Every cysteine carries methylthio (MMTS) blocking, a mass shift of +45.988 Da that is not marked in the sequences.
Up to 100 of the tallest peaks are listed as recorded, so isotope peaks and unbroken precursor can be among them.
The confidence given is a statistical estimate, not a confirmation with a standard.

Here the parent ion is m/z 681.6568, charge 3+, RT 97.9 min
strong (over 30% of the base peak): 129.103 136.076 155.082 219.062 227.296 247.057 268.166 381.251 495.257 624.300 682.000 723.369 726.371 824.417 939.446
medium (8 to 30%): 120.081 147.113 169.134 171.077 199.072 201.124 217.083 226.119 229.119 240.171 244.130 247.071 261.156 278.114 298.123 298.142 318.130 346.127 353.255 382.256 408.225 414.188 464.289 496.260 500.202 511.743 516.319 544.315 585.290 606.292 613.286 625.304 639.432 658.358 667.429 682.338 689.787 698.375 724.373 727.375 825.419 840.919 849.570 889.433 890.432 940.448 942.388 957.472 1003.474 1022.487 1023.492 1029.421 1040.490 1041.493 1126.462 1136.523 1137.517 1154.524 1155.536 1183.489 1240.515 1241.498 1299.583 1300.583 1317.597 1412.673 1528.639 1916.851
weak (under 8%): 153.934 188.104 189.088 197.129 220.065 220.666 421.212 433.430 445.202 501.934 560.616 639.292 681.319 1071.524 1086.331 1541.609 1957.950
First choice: CPVPGILYNTN[Deamidated]TVESFNK
Est. probability: 99%
Modifications: deamidation on N11 | Elemental formula: C90H139N21O29S2 | Calculated monoisotopic mass: 2041.9489 Da | Precursor mass error: -0.2 ppm | Intensity explained: 74% | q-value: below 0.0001
Fragment assignments: 136.08 is immonium Y | 247.06 is b2 | 268.17 is internal PGI | 495.26 is y4 | 624.30 is y5 | 939.45 is y8 | 219.06 is a2 | 129.10 is y1-H2O | 723.37 is y6 | 381.25 is internal PGIL | 824.42 is y7 | 726.37 is b7 | 155.08 is internal PG | 346.13 is b3 | 261.16 is y2 | 1040.49 is y9 | 1300.58 is y11-NH3 | 724.37 is y6 iso1 | 889.43 is b8 | 613.29 is b6 | 625.30 is y5 iso1 | 940.45 is y8 iso1 | 278.11 is internal YN | 544.32 is internal PGILY | 1137.52 is y10-NH3 | 727.38 is b7 iso1 | 147.11 is y1 | 169.13 is internal PV-CO | 201.12 is internal TV | 840.92 is y15-NH3^2 | 1003.47 is b9 | 1136.52 is y10-H2O | 229.12 is internal VE | 244.13 is y2-NH3 | 217.08 is internal TN[Deamidated] | 1154.52 is y10 | 408.23 is y3 | 658.36 is internal PGILYN | 825.42 is y7 iso1 | 120.08 is immonium F | 698.38 is a7 | 1299.58 is y11-H2O | 496.26 is y4 iso1 | 500.20 is b5 | 585.29 is a6 | 1412.67 is y12-H2O | 199.07 is internal TN[Deamidated]-H2O | 1022.49 is y9-H2O | 606.29 is y5-H2O | 464.29 is internal PVPGI | 1023.49 is y9-H2O iso1 | 1041.49 is y9 iso1 | 1317.60 is y11 | 511.74 is y9-H2O^2 | 890.43 is b8 iso1 | 318.13 is a3 | 382.26 is internal PGIL iso1 | 1155.54 is y10 iso1 | 189.09 is internal TN[Deamidated]-CO | 197.13 is internal PV | 220.07 is a2 iso1

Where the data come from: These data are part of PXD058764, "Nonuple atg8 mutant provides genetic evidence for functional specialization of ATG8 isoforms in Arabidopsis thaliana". Sampled organism(s): Arabidopsis thaliana. Conditions of this sample: strain: Col-0; material: seedlings, 7-day-old; extract: streptavidin pull-down of biotinylated proteins, on-bead trypsin digest. Digestion enzyme: trypsin. Setup: Orbitrap Exploris 480, HCD.